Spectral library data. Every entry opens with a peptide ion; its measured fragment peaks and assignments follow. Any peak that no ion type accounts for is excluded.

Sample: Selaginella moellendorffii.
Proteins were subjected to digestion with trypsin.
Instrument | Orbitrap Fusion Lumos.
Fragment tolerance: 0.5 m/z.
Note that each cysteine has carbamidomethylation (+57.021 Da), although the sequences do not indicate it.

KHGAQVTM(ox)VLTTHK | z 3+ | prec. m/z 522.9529
[480.45] 67.9 [y13+++]
[514.48] 13.7 [y9-H2O++]
[599.53] 7.0 [y5]
[600.47] 2.7 [y5 isotope]
[621.53] 6.9 [b6]
[651.72] 11.2 [y12++]
[698.55] 9.3 [y6]
[711.36] 25.0 [b13++ or y13-H2O++]
[720.26] 100.0 [y13++]
[946.75] 3.5 [y8]
Assignment confidence: 0.99

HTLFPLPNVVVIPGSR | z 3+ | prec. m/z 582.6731
[416.34] 34.2 [y4]
[501.60] 6.1 [b9-H2O++]
[510.57] 74.8 [b9++]
[519.58] 80.6 [y10++]
[529.49] 34.6 [y5]
[530.52] 16.0 [y5 isotope]
[560.16] 100.0 [b10++]
[575.93] 8.3 [y11++]
[609.70] 58.7 [b11++]
[628.62] 62.9 [y6]
[629.58] 18.3 [y6 isotope]
[666.18] 82.1 [b12++]
[709.66] 47.9 [b6]
[727.60] 52.8 [y7]
[728.67] 21.9 [y7 isotope]
[920.67] 8.6 [b8]
[1019.80] 8.9 [b9 or y10-H2O]
Assignment confidence: 0.99

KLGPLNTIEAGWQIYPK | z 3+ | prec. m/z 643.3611
[244.25] 7.2 [y2]
[407.32] 25.8 [y3]
[408.34] 7.1 [y3 isotope]
[482.00] 5.3 [y8++]
[519.45] 8.1 [b10++]
[520.44] 8.7 [y4]
[632.05] 20.8 [b12-H2O++]
[752.89] 13.4 [b14-H2O++]
[761.78] 55.9 [b14++]
[834.77] 38.4 [y6]
[835.70] 7.7 [y6 isotope]
[837.72] 7.7 [b8]
[843.21] 100.0 [b15++]
[891.79] 22.8 [y7 or b16++]
[966.73] 7.0 [b9]
[1091.79] 8.9 [y9]
[1092.75] 7.3 [y9 isotope]
[1094.88] 6.9 [b11]
Assignment confidence: 0.99